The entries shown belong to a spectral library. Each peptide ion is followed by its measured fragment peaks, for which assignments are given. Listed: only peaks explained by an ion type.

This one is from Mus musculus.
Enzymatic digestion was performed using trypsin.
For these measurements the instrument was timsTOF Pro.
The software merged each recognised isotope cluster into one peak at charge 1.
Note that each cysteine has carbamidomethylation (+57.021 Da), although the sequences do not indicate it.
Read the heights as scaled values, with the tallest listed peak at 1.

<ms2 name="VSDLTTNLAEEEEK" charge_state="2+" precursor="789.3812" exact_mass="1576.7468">
<mass_to_charge>284.122 302.133 387.186 405.196 417.196 498.254 516.265 599.302 645.271 663.282 731.349 734.320 844.440 847.404 944.425 961.448 1044.479 1062.496 1145.526 1163.544 1259.611 1276.629 1373.640 1391.656 1478.688 1577.754</mass_to_charge>
<rel_int>0.18 0.39 0.08 0.09 0.10 0.13 0.14 0.11 0.07 0.35 0.12 0.79 0.12 0.42 0.08 0.63 0.15 1.00 0.18 1.00 0.06 0.08 0.12 0.19 0.16 0.15</rel_int>
<assignment>"b3-H2O" "b3" "y3-H2O" "y3" "int. SDLT" "b5-H2O" "b5" "b6-H2O" "y5-H2O" "y5" "b7" "y6" "b8" "y7" "y8-NH3" "y8" "y9-H2O" "y9" "y10-H2O" "y10" "y11-NH3" "y11" "y12-H2O" "y12" "y13" "p"</assignment>
</ms2>
P(correct): 0.99

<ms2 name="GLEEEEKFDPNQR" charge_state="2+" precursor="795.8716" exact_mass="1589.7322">
<mass_to_charge>303.174 497.244 514.269 540.227 558.236 572.776 629.295 767.354 776.365 798.356 887.428 904.463 962.435 1077.461 1291.586 1420.631 1590.730</mass_to_charge>
<rel_int>0.02 0.03 0.44 0.05 0.02 0.03 0.02 0.04 0.13 0.03 0.02 0.04 0.07 0.04 0.06 0.04 1.00</rel_int>
<assignment>"y2" "y4-NH3" "y4" "b5-H2O" "b5" "y9-H2O 2+" "y5" "y12 2+" "y6" "b7-NH3" "y7-NH3" "y7" "b8" "b9" "y10" "y11" "p"</assignment>
</ms2>
P(correct): 0.99

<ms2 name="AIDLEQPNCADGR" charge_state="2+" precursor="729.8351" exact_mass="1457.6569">
<mass_to_charge>300.154 342.201 413.239 418.200 450.193 514.285 542.281 578.234 670.342 772.303 789.330 900.362 917.387 1028.416 1029.399 1046.433 1257.511 1274.538</mass_to_charge>
<rel_int>0.11 0.06 0.05 0.02 0.04 0.02 0.12 0.05 0.05 0.02 1.00 0.09 0.29 0.03 0.02 0.20 0.04 0.09</rel_int>
<assignment>"b3" "int. IDL" "b4" "y4" "y8-H2O 2+" "a5" "b5" "y5" "b6" "y7-NH3" "y7" "y8-NH3" "y8" "y9-H2O" "y9-NH3" "y9" "y11-NH3" "y11"</assignment>
</ms2>
P(correct): 0.99

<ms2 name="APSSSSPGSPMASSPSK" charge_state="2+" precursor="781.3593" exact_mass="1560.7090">
<mass_to_charge>331.195 499.213 505.260 517.221 745.842 804.407 891.422 948.448 1045.503 1132.527 1219.563 1561.708</mass_to_charge>
<rel_int>0.03 0.08 0.03 0.05 0.16 0.07 0.04 0.03 0.25 0.07 0.03 1.00</rel_int>
<assignment>"y3" "b6-H2O" "y5" "b6" "y16 2+" "y8" "y9" "y10" "y11" "y12" "y13" "p"</assignment>
</ms2>
P(correct): 0.99